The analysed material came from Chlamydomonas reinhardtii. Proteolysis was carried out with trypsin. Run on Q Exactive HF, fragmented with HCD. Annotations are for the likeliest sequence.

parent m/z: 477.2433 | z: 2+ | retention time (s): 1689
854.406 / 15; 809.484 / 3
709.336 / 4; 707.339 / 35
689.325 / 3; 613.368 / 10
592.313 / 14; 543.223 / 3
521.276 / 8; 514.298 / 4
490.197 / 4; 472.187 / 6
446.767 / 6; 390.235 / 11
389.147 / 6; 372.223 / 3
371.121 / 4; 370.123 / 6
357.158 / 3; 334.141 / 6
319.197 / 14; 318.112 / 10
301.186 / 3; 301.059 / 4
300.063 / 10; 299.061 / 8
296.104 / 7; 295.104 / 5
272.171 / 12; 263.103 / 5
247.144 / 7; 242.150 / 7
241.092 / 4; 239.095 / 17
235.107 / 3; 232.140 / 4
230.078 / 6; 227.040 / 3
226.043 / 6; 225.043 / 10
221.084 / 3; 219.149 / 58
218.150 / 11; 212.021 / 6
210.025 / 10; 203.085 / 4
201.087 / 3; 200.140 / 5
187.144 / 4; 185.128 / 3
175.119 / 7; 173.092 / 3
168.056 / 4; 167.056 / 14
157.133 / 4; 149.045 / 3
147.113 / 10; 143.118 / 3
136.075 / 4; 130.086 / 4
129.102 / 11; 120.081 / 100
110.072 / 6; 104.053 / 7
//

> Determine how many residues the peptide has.
9 residues.

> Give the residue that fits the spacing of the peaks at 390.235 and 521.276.
Observed difference: 131.041. Matching residue: methionine (M). Residue mass: 131.040.

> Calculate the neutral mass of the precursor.
The calculation (m/z − 1.00728) × 2 returns 952.472 Da.

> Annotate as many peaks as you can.
147.113 y1, 218.150 y2, 319.197 y3, 390.235 y4, 521.276 y5, 592.313 y6, 707.339 y7, 854.406 y8, 247.144 b2, 129.102 y1-H2O, 130.086 y1-NH3, 200.140 y2-H2O, 301.186 y3-H2O, 372.223 y4-H2O, 689.325 y7-H2O, 219.149 a2, 173.092 int. AT, 203.085 int. AM, 235.107 int. FD-CO, 263.103 int. FD, 318.112 int. DAM, 334.141 int. FDA, 389.147 int. DAMA, 104.053 M immonium, 120.081 F immonium

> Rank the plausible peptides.
* VFDAMATAK	99%

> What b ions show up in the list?
b2.

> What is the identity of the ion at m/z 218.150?
The peak at m/z 218.150 comes from y2, that is, the last 2 residues (AK), charge 1+.

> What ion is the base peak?
At m/z 120.081 the ion is F immonium, which denotes the immonium ion of phenylalanine.

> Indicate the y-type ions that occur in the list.
y1, y2, y3, y4, y5, y6, y7 and y8.